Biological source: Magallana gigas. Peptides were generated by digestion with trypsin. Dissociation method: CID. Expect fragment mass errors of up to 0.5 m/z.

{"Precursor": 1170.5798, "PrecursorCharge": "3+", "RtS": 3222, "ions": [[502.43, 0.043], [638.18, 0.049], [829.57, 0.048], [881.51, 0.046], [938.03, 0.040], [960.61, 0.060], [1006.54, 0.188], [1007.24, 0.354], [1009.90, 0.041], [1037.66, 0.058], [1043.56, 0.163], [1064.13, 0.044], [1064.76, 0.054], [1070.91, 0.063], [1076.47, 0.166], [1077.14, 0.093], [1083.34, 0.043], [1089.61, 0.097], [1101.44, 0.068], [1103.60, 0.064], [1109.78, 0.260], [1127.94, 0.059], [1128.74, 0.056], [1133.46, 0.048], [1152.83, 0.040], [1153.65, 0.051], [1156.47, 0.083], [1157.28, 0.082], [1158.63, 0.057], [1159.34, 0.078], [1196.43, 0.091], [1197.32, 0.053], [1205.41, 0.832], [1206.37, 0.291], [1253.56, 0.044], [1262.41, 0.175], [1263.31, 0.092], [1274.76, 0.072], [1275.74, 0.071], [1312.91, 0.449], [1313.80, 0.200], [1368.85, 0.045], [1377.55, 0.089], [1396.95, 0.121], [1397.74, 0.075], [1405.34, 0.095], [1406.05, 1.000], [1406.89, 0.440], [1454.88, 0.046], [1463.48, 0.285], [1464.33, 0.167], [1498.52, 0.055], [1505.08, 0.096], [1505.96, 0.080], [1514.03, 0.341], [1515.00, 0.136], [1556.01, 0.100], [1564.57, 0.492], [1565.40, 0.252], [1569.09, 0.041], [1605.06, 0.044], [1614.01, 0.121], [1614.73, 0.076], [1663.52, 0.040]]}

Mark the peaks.
502.43: y4 | 829.57: y7 | 881.51: y15++ | 960.61: y8 | 1006.54: y17++ | 1043.56: y29+++ | 1064.13: y18++ | 1076.47: y30+++ | 1089.61: y9 | 1101.44: b11 | 1127.94: y20++ | 1156.47: y21++ | 1205.41: y22++ | 1262.41: y23++ | 1274.76: y11 | 1312.91: y24++ | 1377.55: y25++ | 1396.95: y26-H2O++ | 1406.05: y26++ | 1463.48: y27++ | 1498.52: b16 | 1505.08: b29++ or y28-H2O++ | 1514.03: y28++ | 1564.57: y29++ | 1569.09: b30++ | 1614.01: y30++ | 1663.52: y31++

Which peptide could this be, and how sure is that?
1. IAVVTTDGETNPGGADSYTKEEGKEMTLLQAQR - almost certain, 99%

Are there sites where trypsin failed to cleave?
No cut occurred after K20 and K24, so the count is 2.

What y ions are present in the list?
y4, y7, y8, y9, y11, y15, y17, y18, y20, y21, y22, y23, y24, y25, y26, y27, y28, y29, y30 and y31.

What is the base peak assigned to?
m/z 1406.05 corresponds to y26++, i.e. the last 26 residues (GETNPGGADSYTKEEGKEMTLLQAQR), charge 2+.

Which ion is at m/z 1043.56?
The ion at m/z 1043.56 is y29+++, corresponding to the last 29 residues (TTDGETNPGGADSYTKEEGKEMTLLQAQR), charge 3+.